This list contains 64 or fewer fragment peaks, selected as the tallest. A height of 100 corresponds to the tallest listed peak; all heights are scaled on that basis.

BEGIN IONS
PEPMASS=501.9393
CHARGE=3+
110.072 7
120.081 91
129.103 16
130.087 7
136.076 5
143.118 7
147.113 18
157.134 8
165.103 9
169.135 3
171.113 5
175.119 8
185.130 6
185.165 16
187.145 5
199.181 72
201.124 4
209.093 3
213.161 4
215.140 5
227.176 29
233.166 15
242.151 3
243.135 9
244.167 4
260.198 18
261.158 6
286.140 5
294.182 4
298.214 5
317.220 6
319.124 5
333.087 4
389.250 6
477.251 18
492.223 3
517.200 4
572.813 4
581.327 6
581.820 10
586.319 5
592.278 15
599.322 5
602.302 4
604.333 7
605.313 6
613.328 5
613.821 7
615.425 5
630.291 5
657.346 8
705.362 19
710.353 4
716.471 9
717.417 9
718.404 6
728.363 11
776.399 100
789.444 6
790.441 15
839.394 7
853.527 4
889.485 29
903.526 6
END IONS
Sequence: FLQDM(ox)HTLLLTR [near certain, 99%]
Calculated monoisotopic mass: 1502.7915 Da
Mass error: +3.0 ppm
Explained intensity: 21%
From protein: Sterile alpha motif domain-containing protein 9 (SAMD9, Q5K651)
Organism: Homo sapiens
Stretches of unproven order: F1-L2, Q3-M5, L10-T11
Labelled peaks: y1 at 175.119, y3 at 389.250, y5 at 615.425, y6 at 716.471, y7 at 853.527, b2 at 261.158, y10-H2O^2 at 613.328, y10-NH3^2 at 613.821, a2 at 233.166, imm H at 110.072, imm F at 120.081

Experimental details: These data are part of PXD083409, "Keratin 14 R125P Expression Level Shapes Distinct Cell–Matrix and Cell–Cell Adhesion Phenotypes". This sample is of Homo sapiens origin. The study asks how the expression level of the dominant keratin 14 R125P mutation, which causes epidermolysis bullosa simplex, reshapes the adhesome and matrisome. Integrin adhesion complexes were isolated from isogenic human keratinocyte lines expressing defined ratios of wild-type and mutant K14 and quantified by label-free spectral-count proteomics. Sample details: material: integrin adhesion complexes from keratinocytes; time: 72 h culture; extract: DTBP-crosslinked integrin adhesion complex isolation, in-gel trypsin digestion. The digestion used trypsin. Note that the instrument was Q Exactive HF.